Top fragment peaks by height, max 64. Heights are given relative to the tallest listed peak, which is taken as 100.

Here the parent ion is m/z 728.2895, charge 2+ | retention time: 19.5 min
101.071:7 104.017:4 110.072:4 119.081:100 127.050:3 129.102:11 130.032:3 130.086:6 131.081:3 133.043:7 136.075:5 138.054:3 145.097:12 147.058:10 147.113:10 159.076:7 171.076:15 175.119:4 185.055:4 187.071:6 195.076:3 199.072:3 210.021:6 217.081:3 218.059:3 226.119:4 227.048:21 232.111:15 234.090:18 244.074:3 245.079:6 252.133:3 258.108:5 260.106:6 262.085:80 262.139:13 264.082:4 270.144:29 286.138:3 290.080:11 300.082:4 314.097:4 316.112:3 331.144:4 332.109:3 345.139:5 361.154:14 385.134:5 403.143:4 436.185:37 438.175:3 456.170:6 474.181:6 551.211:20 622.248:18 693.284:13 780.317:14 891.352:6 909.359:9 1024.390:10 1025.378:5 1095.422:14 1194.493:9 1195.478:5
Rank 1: TC(cam)VADESAADC(pam)DK, 90%
Mods: carbamidomethylation on C2 and propionamide on C11
Bond coverage: 11 of 12
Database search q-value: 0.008
Protein: Albumin (ALB, A0A6I9IHM8)
Organism: Vicugna pacos
Measured neutral mass: 1454.564 Da
Fragment annotation: 262.085 -> b2+ | 436.185 -> y3+ | 551.211 -> y4+ | 234.090 -> a2+ | 622.248 -> y5+ | 232.111 -> int(C(cam)V-CO) | 780.317 -> y7+ | 361.154 -> b3+ | 1095.422 -> y10+ | 262.139 -> y2+ | 693.284 -> y6+ | 290.080 -> int(DC(pam)) | 129.102 -> y1-H2O+ | 1024.390 -> y9+ | 147.113 -> y1+ | 1194.493 -> y11+ | 909.359 -> y8+ | 159.076 -> int(SA) | 133.043 -> imm C(cam) | 260.106 -> int(C(cam)V) | 891.352 -> y8-H2O+ | 130.086 -> y1-NH3+ | 187.071 -> int(AD) | 345.139 -> int(SAAD) | 258.108 -> int(AAD) | 314.097 -> int(DES-H2O) | 331.144 -> int(C(cam)VA) | 403.143 -> int(ADES) | 217.081 -> int(ES) | 131.081 -> int(SA-CO) | 316.112 -> int(ADE) | 199.072 -> int(ES-H2O) | 244.074 -> b2-H2O+ | 332.109 -> int(DES) | 286.138 -> int(VAD)

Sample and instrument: Source species: Vicugna pacos. Recorded for this sample: material: follicular fluid; time: preovulatory (7-9 mm follicles). Digestion of the proteins employed trypsin. Mass spectrometer Q Exactive, fragmentation HCD.